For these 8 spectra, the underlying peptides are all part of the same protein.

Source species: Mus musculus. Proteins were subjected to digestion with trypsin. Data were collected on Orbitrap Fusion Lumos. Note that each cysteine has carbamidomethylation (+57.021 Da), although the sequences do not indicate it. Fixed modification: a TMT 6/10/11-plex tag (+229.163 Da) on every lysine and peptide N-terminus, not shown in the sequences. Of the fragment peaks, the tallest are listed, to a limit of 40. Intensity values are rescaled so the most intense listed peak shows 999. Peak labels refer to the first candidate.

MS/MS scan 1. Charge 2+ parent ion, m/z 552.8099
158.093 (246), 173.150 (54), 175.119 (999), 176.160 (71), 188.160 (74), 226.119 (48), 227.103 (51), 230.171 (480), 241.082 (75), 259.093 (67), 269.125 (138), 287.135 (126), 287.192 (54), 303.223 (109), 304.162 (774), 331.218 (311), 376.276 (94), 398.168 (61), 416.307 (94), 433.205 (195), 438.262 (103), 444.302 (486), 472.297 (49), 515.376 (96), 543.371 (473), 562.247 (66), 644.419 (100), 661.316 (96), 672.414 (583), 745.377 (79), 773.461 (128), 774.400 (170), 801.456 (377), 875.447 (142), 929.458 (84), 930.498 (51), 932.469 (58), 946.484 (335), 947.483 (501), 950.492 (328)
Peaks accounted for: 175.119 = y1 +R, 304.162 = y2 +E, 433.205 = y3 +E, 562.247 = y4 +E, 661.316 = y5 +V, 774.400 = y6 +L, 331.218 = b1 +T, 444.302 = b2 +L, 543.371 = b3 +V, 672.414 = b4 +E, 801.456 = b5 +E, 930.498 = b6 +E, 158.093 = y1-NH3, 287.135 = y2-NH3, 303.223 = a1, 416.307 = a2, 515.376 = a3, 644.419 = a4, 773.461 = a5, 241.082 = int(EE-H2O), 259.093 = int(EE), 230.171 = cleaved tag
Top candidate: TLVEEER (99%)

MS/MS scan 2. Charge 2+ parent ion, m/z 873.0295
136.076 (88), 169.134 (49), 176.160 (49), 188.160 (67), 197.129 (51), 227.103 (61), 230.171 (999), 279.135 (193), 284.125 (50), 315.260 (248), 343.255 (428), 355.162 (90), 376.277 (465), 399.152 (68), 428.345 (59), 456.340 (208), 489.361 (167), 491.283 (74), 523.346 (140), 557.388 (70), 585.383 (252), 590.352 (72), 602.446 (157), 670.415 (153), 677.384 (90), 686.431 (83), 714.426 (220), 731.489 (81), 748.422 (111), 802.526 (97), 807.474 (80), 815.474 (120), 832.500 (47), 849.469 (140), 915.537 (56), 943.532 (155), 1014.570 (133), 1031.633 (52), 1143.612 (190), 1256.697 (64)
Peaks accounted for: 376.277 = y1 +K, 489.361 = y2 +L, 602.446 = y3 +L, 731.489 = y4 +E, 802.526 = y5 +A, 1031.633 = y7 +TQ, 343.255 = b1 +L, 456.340 = b2 +L, 585.383 = b3 +E, 714.426 = b4 +E, 815.474 = b5 +T, 943.532 = b6 +Q, 1014.570 = b7 +A, 1143.612 = b8 +E, 1256.697 = b9 +L, 315.260 = a1, 428.345 = a2, 557.388 = a3, 686.431 = a4, 915.537 = a6, 230.171 = cleaved tag
Top candidate: LLEETQAELLK (99%)

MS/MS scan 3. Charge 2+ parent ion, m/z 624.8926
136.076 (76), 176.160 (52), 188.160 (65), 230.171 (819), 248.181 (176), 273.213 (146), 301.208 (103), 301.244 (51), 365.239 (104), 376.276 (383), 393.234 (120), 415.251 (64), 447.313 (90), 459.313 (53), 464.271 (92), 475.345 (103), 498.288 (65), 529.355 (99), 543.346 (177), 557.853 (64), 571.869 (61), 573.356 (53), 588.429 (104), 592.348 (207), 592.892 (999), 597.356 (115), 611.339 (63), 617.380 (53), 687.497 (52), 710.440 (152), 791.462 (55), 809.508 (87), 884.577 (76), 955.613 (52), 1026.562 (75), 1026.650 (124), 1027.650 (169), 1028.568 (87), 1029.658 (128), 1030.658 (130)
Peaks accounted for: 376.276 = y1 +K, 475.345 = y2 +V, 588.429 = y3 +L, 687.497 = y4 +V, 301.208 = b1 +A, 415.251 = b3 +GG, 884.577 = y7-CH4SO, 498.288 = b4-CH4SO, 597.356 = b5-CH4SO, 710.440 = b6-CH4SO, 809.508 = b7-CH4SO, 273.213 = a1, 592.892 = p-CH4SO²⁺, 230.171 = cleaved tag
Top candidate: AGGM[+15.9949]VLVK (99%)

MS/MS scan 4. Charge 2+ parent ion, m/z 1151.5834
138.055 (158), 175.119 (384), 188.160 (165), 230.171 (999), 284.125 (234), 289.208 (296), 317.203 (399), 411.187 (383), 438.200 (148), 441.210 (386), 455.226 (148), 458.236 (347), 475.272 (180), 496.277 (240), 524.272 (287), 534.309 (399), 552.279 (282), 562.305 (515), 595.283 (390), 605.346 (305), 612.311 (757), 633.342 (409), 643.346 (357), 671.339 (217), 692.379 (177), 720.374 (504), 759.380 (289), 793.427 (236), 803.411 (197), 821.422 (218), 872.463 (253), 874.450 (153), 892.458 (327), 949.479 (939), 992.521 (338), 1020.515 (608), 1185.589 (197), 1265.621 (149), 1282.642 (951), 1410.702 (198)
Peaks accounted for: 175.119 = y1 +R, 458.236 = y4 +PGE, 612.311 = y6 +PG, 759.380 = y7 +F, 872.463 = y8 +L, 1185.589 = y11 +PSE, 1282.642 = y12 +P, 1410.702 = y14 +GA, 317.203 = b1 +S, 475.272 = b3 +TG, 562.305 = b4 +S, 633.342 = b5 +A, 720.374 = b6 +S, 821.422 = b7 +T, 892.458 = b8 +A, 949.479 = b9 +G, 1020.515 = b10 +A, 441.210 = y4-NH3, 595.283 = y6-NH3, 1265.621 = y12-NH3, 803.411 = b7-H2O, 874.450 = b8-H2O, 289.208 = a1, 534.309 = a4, 605.346 = a5, 692.379 = a6, 793.427 = a7, 992.521 = a10, 284.125 = int(PGE), 411.187 = int(PPSE), 438.200 = int(PGPGE), 524.272 = int(PPSEL), 671.339 = int(PPSELF), 230.171 = cleaved tag
Top candidate: STGSASTAGAPPSELFPGPGER (99%)

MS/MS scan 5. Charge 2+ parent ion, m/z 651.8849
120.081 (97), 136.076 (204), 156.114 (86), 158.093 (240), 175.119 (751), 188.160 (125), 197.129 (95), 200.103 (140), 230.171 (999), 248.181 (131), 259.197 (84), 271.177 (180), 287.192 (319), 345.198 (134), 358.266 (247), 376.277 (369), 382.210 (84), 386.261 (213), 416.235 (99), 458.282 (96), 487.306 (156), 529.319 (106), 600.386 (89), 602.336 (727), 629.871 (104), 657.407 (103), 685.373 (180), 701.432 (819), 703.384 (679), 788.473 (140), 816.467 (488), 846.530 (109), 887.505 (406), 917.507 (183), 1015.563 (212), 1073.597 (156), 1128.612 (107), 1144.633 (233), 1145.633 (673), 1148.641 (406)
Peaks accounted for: 175.119 = y1 +R, 600.386 = y5, 701.432 = y6 +T, 917.507 = y8 +TD, 287.192 = b1 +G, 386.261 = b2 +V, 487.306 = b3 +T, 602.336 = b4 +D, 703.384 = b5 +T, 816.467 = b6 +L, 887.505 = b7 +A, 1015.563 = b8 +Q, 158.093 = y1-NH3, 271.177 = y2-NH3, 685.373 = b5-H2O, 259.197 = a1, 358.266 = a2, 788.473 = a6, 200.103 = int(AQ), 230.171 = cleaved tag
Top candidate: GVTDTLAQIR (99%)

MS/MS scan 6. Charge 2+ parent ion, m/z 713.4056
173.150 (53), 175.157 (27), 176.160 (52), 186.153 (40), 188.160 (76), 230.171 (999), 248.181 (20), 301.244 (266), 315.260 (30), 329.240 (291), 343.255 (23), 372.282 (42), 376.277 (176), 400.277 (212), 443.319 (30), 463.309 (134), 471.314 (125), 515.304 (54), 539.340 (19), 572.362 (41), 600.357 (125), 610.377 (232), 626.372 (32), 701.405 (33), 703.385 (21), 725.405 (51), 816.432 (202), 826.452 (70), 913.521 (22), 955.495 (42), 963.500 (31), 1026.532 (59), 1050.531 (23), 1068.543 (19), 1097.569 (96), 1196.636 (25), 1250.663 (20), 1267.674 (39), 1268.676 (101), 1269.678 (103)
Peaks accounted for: 376.277 = y1 +K, 463.309 = y2 +S, 610.377 = y3 +F, 725.405 = y4 +D, 826.452 = y5 +T, 955.495 = y6 +E, 1026.532 = y7 +A, 1097.569 = y8 +A, 329.240 = b1 +V, 400.277 = b2 +A, 471.314 = b3 +A, 600.357 = b4 +E, 701.405 = b5 +T, 816.432 = b6 +D, 963.500 = b7 +F, 1050.531 = b8 +S, 301.244 = a1, 372.282 = a2, 443.319 = a3, 572.362 = a4, 230.171 = cleaved tag
Top candidate: VAAETDFSK (99%)

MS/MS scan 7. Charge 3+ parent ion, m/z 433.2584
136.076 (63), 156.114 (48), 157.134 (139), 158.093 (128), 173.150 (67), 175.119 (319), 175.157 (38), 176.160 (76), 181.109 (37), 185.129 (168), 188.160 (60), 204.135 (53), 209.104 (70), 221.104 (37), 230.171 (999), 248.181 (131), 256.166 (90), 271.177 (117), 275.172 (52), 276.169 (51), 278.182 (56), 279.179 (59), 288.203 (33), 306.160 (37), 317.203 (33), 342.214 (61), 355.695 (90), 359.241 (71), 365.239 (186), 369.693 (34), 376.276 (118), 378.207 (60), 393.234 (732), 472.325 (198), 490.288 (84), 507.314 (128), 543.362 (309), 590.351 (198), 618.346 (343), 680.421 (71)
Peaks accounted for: 175.119 = y1 +R, 288.203 = y2 +L, 359.241 = y3 +A, 472.325 = y4 +L, 543.362 = y5 +A, 680.421 = y6 +H, 393.234 = b1 +Y, 490.288 = b2 +P, 618.346 = b3 +Q, 378.207 = b4²⁺ +H, 158.093 = y1-NH3, 271.177 = y2-NH3, 342.214 = y3-NH3, 369.693 = b4-NH3²⁺, 365.239 = a1, 590.351 = a3, 157.134 = int(AL-CO), 181.109 = int(HA-CO), 185.129 = int(AL), 209.104 = int(HA), 256.166 = int(ALA), 136.076 = Imm-Y, 230.171 = cleaved tag
Top candidate: YPQHALALR (99%)

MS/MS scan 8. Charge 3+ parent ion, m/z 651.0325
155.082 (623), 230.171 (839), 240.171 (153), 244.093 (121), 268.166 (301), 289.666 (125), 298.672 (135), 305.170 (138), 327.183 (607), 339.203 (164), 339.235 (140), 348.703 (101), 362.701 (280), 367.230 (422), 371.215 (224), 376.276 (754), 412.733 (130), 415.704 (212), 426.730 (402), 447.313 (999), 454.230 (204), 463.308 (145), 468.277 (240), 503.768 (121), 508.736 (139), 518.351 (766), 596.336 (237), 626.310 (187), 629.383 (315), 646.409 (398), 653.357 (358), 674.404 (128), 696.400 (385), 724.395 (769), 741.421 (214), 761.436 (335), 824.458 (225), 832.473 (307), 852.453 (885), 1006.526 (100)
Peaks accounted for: 376.276 = y1 +K, 447.313 = y2 +A, 518.351 = y3 +A, 646.409 = y4 +Q, 761.436 = y5 +D, 832.473 = y6 +A, 367.230 = b1 +H, 468.277 = b2 +T, 596.336 = b3 +Q, 298.672 = b3²⁺, 653.357 = b4 +G, 327.183 = b4²⁺, 724.395 = b5 +A, 362.701 = b5²⁺, 852.453 = b6 +Q, 426.730 = b6²⁺, 1006.526 = b8 +PG, 503.768 = b8²⁺, 629.383 = y4-NH3, 289.666 = b3-H2O²⁺, 339.235 = a1, 696.400 = a5, 824.458 = a6, 155.082 = int(PG), 244.093 = int(DQ), 268.166 = int(PGL), 339.203 = int(PGLA), 454.230 = int(PGLAD), 230.171 = cleaved tag
Top candidate: HTQGAQPGLADQAAK (99%)

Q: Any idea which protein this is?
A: SRC kinase signaling inhibitor 1 (Srcin1, Q9QWI6).

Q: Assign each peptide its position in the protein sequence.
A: YPQHALALR (125-133), HTQGAQPGLADQAAK (189-203), AGGMVLVK (452-459), STGSASTAGAPPSELFPGPGER (595-616), TLVEEER (780-786), GVTDTLAQIR (884-893), VAAETDFSK (915-923), LLEETQAELLK (1000-1010).

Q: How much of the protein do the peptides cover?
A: Of 1250 residues, they cover 91 (7%).